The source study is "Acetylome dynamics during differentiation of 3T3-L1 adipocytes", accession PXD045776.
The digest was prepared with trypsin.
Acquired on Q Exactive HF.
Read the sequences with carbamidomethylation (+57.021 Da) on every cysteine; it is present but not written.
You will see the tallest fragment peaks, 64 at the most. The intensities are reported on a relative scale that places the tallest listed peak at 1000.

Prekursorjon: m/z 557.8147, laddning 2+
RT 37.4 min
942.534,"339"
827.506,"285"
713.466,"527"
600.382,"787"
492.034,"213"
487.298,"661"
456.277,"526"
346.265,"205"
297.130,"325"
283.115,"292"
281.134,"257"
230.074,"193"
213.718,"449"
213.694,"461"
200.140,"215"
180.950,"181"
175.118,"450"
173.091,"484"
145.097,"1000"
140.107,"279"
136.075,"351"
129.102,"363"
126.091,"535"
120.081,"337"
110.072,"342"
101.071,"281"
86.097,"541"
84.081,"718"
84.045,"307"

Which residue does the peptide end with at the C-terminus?
R, that is, arginine.

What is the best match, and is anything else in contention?
TADNLIK(prop)QR
Probability: 90%

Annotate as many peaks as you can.
mz,ion
84.045,immonium Q-NH3
86.097,immonium L/I
101.071,immonium Q
145.097,a2
173.091,b2
175.118,y1
487.298,y3
600.382,y4
713.466,y5
827.506,y6
942.534,y7

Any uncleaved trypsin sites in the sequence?
No site was missed.